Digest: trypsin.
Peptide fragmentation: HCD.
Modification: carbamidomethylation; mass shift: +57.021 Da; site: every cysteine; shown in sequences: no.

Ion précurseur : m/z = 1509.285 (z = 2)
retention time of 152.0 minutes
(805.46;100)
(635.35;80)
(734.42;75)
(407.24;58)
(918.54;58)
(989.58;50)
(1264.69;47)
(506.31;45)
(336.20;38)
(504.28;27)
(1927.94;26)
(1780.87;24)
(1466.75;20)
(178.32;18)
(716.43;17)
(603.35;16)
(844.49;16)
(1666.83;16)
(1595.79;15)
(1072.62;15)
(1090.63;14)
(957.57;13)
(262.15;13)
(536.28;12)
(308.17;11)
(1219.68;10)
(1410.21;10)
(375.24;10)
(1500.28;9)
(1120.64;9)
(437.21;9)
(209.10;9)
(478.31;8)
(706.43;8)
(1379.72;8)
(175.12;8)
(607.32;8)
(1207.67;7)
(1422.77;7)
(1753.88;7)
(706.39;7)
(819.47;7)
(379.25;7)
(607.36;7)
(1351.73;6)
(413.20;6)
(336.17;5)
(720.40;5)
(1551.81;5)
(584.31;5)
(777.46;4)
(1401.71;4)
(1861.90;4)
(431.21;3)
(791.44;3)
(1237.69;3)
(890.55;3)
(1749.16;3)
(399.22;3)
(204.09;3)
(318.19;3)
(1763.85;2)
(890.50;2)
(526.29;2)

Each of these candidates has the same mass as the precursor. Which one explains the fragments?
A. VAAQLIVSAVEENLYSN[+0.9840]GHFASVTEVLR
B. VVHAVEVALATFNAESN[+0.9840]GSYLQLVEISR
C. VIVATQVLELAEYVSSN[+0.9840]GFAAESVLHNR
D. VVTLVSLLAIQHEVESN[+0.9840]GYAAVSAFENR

The answer is B.

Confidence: 99%
Ion assignments:
  175.12 y1
  209.10 int(HA)
  262.15 y2
  308.17 int(VHA)
  318.19 b3-H2O
  336.20 b3
  375.24 y3
  379.25 a4
  399.22 int(AVEV)
  407.24 b4
  437.21 int(HAVE)
  478.31 a5
  504.28 y4
  506.31 b5
  603.35 y5
  607.36 a6
  635.35 b6
  706.43 a7
  716.43 y6
  734.42 b7
  777.46 a8
  805.46 b8
  844.49 y7
  890.55 a9
  918.54 b9
  957.57 y8
  989.58 b10
  1072.62 b11-H2O
  1090.63 b11
  1120.64 y9
  1207.67 y10
  1219.68 b12-H2O
  1237.69 b12
  1264.69 y11
  1351.73 b13
  1379.72 y12
  1401.71 y26-NH3++
  1410.21 y26++
  1422.77 b14
  1466.75 y13
  1500.28 parent-H2O++
  1551.81 b15
  1595.79 y14
  1666.83 y15
  1753.88 b17
  1763.85 y16-NH3
  1780.87 y16
  1927.94 y17